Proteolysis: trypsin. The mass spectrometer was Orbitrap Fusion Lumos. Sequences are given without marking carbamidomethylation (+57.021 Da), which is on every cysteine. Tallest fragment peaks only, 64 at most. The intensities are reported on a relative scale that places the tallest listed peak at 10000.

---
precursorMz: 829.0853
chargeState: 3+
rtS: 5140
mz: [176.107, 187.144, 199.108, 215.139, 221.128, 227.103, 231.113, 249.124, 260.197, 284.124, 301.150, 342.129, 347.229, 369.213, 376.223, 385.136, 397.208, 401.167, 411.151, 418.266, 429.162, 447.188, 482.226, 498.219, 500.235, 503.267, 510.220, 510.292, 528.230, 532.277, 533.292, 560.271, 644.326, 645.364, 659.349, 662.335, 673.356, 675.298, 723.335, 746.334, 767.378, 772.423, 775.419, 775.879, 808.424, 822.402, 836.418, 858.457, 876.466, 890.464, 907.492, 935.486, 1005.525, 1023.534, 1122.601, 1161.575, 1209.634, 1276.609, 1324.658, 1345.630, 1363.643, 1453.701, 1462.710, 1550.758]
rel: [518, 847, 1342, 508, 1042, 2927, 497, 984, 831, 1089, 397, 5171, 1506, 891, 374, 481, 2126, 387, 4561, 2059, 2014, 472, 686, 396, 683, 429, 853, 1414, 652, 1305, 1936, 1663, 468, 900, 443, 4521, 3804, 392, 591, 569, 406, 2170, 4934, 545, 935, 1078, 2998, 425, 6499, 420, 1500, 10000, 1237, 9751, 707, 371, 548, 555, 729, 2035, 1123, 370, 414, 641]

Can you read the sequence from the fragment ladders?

The precursor has m/z 829.0853 and charge 3+, which gives a neutral mass of 2484.234 Da.

The y-ion series, read from the C-terminus, with a start of 19.018 (water plus a proton):
y2 260.197: +241.179 = maybe K + L/I; order not shown
y3 347.229: +87.032 = S
y4 418.266: +71.037 = A
y5 533.292: +115.026 = D
y6 662.335: +129.043 = E
y7 775.419: +113.084 = L/I
y8 876.466: +101.047 = T
y9 1023.534: +147.068 = F
y10 1122.601: +99.067 = V
y11 1209.634: +87.033 = S
y12 1324.658: +115.024 = D
y13 1453.701: +129.043 = E
y14 1550.758: +97.057 = P
MH+ exceeds the last y ion by 934.48, corresponding to residues not identified by this step

b ions in order from the N-terminus, measured from a proton (1.007):
b? 447.188: +446.181 = residues not identified by this step
b? 560.271: +113.083 = L/I
b? 673.356: +113.085 = L/I
b? 836.418: +163.062 = Y
b? 935.486: +99.068 = V
b? 1161.575: +226.089 = maybe E + P; order not shown
b? 1276.609: +115.034 = D
b? 1363.643: +87.034 = S
b? 1462.710: +99.067 = V

These singly charged ions give only part of the sequence: <gap 446.181>LLYVPEDSVFTLEDAS<gap 241.179>. Mass does not tell L from I, so L stands for either.

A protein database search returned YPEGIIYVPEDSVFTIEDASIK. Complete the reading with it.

The gap of 446.181 is YPEG, calculated 446.180.
The gap of 241.179 is IK, calculated 241.179.
Calculated mass 2484.231 Da; observed 2484.234 Da.

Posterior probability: 0.99
Assigned peaks: y2 = 260.20, y3 = 347.23, y4 = 418.27, y5 = 533.29, y6 = 662.34, y7 = 775.42, y8 = 876.47, y9 = 1023.53, y10 = 1122.60, y11 = 1209.63, y12 = 1324.66, y13 = 1453.70, y14 = 1550.76, y14 2+ = 775.88, b4 = 447.19, b5 = 560.27, b6 = 673.36, b7 = 836.42, b8 = 935.49, b10 = 1161.58, b11 = 1276.61, b12 = 1363.64, b13 = 1462.71, y6-H2O = 644.33, y8-H2O = 858.46, y9-H2O = 1005.53, y9-H2O 2+ = 503.27, b12-H2O = 1345.63, a5 = 532.28, a6 = 645.36, a7 = 808.42, a8 = 907.49, int(TI-CO) = 187.14, int(PE-CO) = 199.11, int(TI) = 215.14, int(FT-CO) = 221.13, int(PE) = 227.10, int(FT-H2O) = 231.11, int(FT) = 249.12, int(PEG) = 284.12, int(PED) = 342.13, int(IYV) = 376.22, int(PEGI) = 397.21, int(PEDS) = 429.16, int(PEGII) = 510.29, int(PEDSV) = 528.23, int(PEDSVF) = 675.30